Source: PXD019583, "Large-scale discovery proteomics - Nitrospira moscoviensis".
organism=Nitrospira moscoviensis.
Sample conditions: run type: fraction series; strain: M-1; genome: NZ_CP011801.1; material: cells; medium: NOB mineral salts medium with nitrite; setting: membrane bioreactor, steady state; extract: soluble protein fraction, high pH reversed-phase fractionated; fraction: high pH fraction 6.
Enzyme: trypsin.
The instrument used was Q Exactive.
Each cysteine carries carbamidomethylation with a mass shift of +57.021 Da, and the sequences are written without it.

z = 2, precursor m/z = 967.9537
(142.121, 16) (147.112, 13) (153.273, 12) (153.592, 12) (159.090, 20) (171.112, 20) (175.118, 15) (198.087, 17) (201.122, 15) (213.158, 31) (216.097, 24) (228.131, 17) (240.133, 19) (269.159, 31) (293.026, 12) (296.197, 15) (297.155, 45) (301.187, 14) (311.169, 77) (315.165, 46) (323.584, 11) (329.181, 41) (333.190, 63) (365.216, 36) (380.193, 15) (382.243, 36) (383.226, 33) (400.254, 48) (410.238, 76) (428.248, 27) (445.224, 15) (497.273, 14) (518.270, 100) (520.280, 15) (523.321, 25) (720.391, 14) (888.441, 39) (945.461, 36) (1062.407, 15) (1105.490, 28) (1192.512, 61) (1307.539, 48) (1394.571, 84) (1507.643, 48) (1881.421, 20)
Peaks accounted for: y4 at 518.270, y12 at 1394.571, b4-18 at 311.169, b5-18 at 410.238, y2 at 333.190, y10 at 1192.512, a5 at 400.254, y11 at 1307.539, y13 at 1507.643, int(GGTV) at 315.165, b4 at 329.181, y7 at 888.441, y8 at 945.461, int(VL) at 213.158, y9 at 1105.490, b5 at 428.248, b6-18 at 523.321, int(GGT) at 216.097, imm. W at 159.090, b2 at 171.112, b3 at 228.131, int(GGT-18) at 198.087, int(TV) at 201.122, a4 at 301.187, y1 at 147.112
Top hit: LGGTVLSN(deam)SCGPCIGQWK, probability 99%
Calculated mass: 1933.9026 Da
Mass error: -5.0 ppm
Explained intensity: 72%
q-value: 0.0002
From protein: Aconitate hydratase A (acnA, A0A0K2G845)
Taxon: Nitrospira moscoviensis
Residues whose order the peaks leave open: L1-G2, P12-I14, G15-Q16